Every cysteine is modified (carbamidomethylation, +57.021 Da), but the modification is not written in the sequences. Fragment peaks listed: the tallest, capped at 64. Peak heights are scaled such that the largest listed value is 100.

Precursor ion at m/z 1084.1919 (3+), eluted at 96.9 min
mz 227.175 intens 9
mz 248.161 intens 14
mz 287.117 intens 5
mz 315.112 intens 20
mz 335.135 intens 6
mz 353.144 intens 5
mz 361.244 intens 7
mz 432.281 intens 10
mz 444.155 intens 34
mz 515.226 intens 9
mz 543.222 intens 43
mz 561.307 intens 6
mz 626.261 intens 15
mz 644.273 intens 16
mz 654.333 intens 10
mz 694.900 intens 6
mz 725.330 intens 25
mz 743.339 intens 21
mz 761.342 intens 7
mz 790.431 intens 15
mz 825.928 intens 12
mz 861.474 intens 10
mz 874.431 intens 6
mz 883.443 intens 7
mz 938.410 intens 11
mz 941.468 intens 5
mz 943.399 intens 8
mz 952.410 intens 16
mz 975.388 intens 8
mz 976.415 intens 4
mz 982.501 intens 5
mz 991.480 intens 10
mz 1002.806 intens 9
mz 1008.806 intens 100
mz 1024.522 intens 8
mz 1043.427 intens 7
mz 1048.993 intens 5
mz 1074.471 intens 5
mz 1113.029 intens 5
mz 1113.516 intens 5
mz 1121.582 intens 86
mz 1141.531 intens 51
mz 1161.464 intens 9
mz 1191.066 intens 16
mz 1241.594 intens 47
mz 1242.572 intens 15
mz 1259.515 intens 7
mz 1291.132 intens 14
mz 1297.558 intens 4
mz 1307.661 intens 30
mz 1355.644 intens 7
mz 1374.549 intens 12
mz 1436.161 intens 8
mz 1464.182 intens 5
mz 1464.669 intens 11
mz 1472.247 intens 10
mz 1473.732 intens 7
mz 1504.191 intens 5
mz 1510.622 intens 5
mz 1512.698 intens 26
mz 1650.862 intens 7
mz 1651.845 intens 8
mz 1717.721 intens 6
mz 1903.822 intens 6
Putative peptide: LIPGCEVTVGQDTDDGTGKWPYAGTAEAITK
Conf.: 0.99
Monoisotopic mass: 3249.5500 Da
Mass error: +1.2 ppm
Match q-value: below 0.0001
Neutral mass: 3249.554 Da
Annotated peaks:
227.175 → b2
248.161 → y2
315.112 → int. PGC
361.244 → y3
432.281 → y4
444.155 → int. PGCE
543.222 → int. PGCEV
644.273 → int. PGCEVT
654.333 → y12^2+
790.431 → y8
825.928 → y16^2+
861.474 → y9
874.431 → y17-18^2+
883.443 → y17^2+
991.480 → y19^2+
1008.806 → y29^3+
1024.522 → y10
1048.993 → y20^2+
1113.029 → y21^2+
1121.582 → y11
1141.531 → y22^2+
1191.066 → y23^2+
1241.594 → y24^2+
1291.132 → y25^2+
1307.661 → y12
1355.644 → y26^2+
1464.182 → y28^2+
1504.191 → y29-17^2+
1512.698 → y29^2+
1650.862 → y16

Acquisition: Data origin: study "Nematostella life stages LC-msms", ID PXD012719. The origin of the sample is Nematostella vectensis. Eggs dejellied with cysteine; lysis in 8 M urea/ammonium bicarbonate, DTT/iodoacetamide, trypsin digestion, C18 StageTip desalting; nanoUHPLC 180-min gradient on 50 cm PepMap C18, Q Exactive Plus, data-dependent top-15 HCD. Proteins were cut into peptides with trypsin. MS2 fragmentation method: HCD.